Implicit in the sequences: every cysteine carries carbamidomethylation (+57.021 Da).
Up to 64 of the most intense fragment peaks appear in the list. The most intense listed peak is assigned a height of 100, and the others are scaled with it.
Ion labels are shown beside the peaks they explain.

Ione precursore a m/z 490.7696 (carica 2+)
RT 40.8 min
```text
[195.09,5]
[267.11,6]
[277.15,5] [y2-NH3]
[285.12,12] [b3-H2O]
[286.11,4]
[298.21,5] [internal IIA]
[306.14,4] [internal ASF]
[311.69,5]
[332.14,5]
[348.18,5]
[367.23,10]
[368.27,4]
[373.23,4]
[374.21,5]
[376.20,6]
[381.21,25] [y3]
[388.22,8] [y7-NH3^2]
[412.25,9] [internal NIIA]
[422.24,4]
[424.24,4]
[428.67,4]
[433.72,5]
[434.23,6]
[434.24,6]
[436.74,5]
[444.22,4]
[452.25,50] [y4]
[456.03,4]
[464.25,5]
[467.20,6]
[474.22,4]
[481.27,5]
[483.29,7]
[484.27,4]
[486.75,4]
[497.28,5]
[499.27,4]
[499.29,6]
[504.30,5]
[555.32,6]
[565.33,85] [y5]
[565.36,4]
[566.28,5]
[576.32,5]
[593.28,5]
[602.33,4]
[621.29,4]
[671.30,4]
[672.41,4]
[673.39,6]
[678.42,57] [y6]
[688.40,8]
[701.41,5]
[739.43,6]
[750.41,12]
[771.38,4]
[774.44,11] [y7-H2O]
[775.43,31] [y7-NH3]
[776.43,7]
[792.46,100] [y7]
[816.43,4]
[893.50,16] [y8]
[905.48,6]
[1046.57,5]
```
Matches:
  STNIIASFK 99%
Chemical formula: C44H73N11O14
Monoisotopic mass: 979.5338 Da
Error: -9.4 ppm
Intensity explained: 62%
Cleavages seen: 6 of 8
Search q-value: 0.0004
Protein: Potassium-transporting ATPase alpha chain 1 (ATP4A, P20648)
Neutral mass: 979.525 Da
Order not fixed by the main ion series: S7-K9

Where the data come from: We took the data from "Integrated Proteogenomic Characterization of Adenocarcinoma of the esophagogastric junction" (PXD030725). Organism: Homo sapiens. Proteomic and phosphoproteomic profiling of esophagogastric junction adenocarcinoma tumors and paired normal adjacent tissues from patients. The design supports tumor versus normal adjacent tissue comparisons and comparison of proteomic subtypes among tumors. Proteins were subjected to digestion with trypsin. The measurements were made on autoflex.